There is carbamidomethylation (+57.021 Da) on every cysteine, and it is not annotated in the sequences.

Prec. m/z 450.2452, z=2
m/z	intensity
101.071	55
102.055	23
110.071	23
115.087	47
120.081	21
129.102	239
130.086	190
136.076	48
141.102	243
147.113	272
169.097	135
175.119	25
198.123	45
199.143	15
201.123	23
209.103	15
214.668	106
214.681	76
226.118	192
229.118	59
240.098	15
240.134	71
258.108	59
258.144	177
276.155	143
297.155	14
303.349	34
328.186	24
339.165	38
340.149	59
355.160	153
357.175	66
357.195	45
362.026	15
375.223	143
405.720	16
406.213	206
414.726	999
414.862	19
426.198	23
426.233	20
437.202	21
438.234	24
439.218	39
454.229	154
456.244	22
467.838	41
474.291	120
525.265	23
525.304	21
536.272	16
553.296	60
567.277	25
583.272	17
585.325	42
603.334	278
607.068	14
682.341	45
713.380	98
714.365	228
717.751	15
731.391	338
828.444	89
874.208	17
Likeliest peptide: APQEVVEK
Estimated confidence: 0.99
Could also be: none
PTMs: none | Chemical formula: C39H66N10O14 | Calculated monoisotopic mass: 898.4760 Da | Precursor error: -0.2 ppm | Share of listed intensity explained: 86% | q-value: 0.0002 | Source protein: Valine--tRNA ligase (valS, B9L9C7) | Residues: 827-834
Marked peaks:
101.071	55	immonium Q
102.055	23	immonium E
110.071	23	unassigned
115.087	47	unassigned
120.081	21	unassigned
129.102	239	y1-H2O
130.086	190	y1-NH3
136.076	48	unassigned
141.102	243	a2
147.113	272	y1
169.097	135	b2
175.119	25	unassigned
198.123	45	int(PQ-CO)
199.143	15	int(VV)
201.123	23	int(EV-CO)
209.103	15	unassigned
214.668	106	unassigned
214.681	76	unassigned
226.118	192	int(PQ)
229.118	59	int(EV)
240.098	15	int(QE-H2O)
240.134	71	unassigned
258.108	59	int(QE)
258.144	177	y2-H2O
276.155	143	y2
297.155	14	b3
303.349	34	unassigned
328.186	24	int(EVV)
339.165	38	int(QEV-H2O)
340.149	59	unassigned
355.160	153	int(PQE)
357.175	66	int(QEV)
357.195	45	y6-H2O^2
362.026	15	unassigned
375.223	143	y3
405.720	16	y7-H2O^2
406.213	206	y7-NH3^2
414.726	999	y7^2
414.862	19	unassigned
426.198	23	b4
426.233	20	unassigned
437.202	21	unassigned
438.234	24	unassigned
439.218	39	unassigned
454.229	154	int(PQEV)
456.244	22	int(QEVV)
467.838	41	unassigned
474.291	120	y4
525.265	23	b5
525.304	21	unassigned
536.272	16	unassigned
553.296	60	int(PQEVV)
567.277	25	unassigned
583.272	17	unassigned
585.325	42	y5-H2O
603.334	278	y5
607.068	14	unassigned
682.341	45	int(PQEVVE)
713.380	98	y6-H2O
714.365	228	y6-NH3
717.751	15	unassigned
731.391	338	y6
828.444	89	y7
874.208	17	unassigned

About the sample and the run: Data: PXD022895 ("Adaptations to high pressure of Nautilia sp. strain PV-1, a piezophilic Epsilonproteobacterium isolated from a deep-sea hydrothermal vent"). The specimen is from Nautilia sp. PV-1. Protein cleavage by trypsin. Data acquired on Q Exactive HF.